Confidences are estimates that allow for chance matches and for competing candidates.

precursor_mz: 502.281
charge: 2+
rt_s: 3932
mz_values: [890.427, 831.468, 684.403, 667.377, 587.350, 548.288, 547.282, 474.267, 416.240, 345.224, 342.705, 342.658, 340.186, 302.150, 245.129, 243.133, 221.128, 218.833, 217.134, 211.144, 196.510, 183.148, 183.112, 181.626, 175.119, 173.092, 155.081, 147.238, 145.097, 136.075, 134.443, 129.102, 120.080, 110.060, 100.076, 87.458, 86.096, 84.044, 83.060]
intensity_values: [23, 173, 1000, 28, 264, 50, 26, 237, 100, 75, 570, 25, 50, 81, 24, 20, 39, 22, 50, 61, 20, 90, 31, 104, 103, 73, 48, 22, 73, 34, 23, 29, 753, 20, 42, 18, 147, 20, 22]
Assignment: ATFPLEVAR
Estimated confidence: 0.99
Runners-up: nothing close
Modifications: none
Theoretical neutral mass: 1002.5498 Da
Bonds covered: 6 of 8
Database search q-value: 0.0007
From protein: Adenine nucleotide transporter BT1, chloroplastic/mitochondrial (BT1, Q9SUV1)
Termini: one end was not made by the enzyme
Order taken from the database: A1-T2, V7-A8
Fragment annotation: y6 684.403; immonium F 120.080; y6++ 342.705; y5 587.350; y4 474.267; y7 831.468; immonium L/I 86.096; y1 175.119; y7++ 416.240; int. PL-CO 183.148; b3-H2O 302.150; y3 345.224; a2 145.097; b2 173.092; int. PL 211.144; int. FP-CO 217.134; int. PLE 340.186; b2-H2O 155.081; y6-NH3 667.377; int. FP 245.129; int. LE 243.133; immonium E-H2O 84.044

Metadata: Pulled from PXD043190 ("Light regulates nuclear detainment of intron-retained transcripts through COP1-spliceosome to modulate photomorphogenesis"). Sampled organism(s): Arabidopsis thaliana. Experimental condition: genotype: DCS2 overexpression (YFP tag); treatment: immunoprecipitation bait DCS2 (YFP tag). Proteins were subjected to digestion with trypsin. Spectra were acquired by HCD fragmentation; the instrument was Orbitrap Fusion.